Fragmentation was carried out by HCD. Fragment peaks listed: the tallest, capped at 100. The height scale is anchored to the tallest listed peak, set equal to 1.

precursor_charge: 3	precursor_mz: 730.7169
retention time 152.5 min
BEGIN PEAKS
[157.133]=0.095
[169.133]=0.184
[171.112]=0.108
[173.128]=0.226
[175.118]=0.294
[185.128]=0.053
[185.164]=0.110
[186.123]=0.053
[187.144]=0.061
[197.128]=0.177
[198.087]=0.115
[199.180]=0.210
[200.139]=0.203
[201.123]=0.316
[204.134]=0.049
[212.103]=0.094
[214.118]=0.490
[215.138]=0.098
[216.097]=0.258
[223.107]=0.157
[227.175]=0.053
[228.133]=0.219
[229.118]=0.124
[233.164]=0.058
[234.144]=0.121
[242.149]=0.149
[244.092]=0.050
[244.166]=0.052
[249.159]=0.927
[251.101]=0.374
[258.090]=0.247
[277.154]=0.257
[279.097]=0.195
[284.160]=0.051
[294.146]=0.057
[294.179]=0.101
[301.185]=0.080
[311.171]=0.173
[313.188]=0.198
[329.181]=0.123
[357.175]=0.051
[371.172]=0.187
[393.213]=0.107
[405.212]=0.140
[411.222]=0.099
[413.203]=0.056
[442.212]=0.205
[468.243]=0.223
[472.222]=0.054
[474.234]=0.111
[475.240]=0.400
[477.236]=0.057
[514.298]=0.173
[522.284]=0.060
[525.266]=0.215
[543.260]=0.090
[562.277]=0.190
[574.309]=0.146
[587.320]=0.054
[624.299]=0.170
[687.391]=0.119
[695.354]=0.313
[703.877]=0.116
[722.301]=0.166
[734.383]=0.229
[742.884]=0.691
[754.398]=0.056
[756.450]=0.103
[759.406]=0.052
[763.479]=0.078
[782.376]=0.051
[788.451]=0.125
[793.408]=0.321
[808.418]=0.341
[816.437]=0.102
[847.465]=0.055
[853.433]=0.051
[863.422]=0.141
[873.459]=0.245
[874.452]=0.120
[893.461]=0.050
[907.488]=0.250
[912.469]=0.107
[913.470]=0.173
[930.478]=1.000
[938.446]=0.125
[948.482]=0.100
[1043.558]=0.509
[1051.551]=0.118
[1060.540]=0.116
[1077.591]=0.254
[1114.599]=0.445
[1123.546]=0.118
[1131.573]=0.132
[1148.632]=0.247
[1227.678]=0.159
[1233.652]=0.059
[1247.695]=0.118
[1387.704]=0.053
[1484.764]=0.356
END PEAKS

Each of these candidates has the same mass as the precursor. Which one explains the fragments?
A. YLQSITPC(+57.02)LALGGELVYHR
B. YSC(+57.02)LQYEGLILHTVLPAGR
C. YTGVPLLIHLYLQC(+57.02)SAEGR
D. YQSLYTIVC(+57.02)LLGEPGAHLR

A.

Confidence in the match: very high
Assignments:
175.12 → y1
228.13 → int(LGG)
242.15 → int(ALG)
244.09 → int(GGE)
249.16 → a2
277.15 → b2
311.17 → int(LQS-H2O)
329.18 → int(LQS)
357.18 → int(LGGE)
371.17 → int(PC(+57.02)L)
405.21 → b3
442.21 → int(PC(+57.02)LA)
472.22 → int(ITPC(+57.02))
474.23 → b4-H2O
475.24 → y3
522.28 → y9^2
574.31 → y4
587.32 → b5-H2O
687.39 → y5
742.88 → y13^2
793.41 → y14^2
816.44 → y6
873.46 → y7
893.46 → y16^2
912.47 → y8-H2O
930.48 → y8
948.48 → y17-H2O^2
1043.56 → y9
1114.60 → y10
1227.68 → y11
1387.70 → y12
1484.76 → y13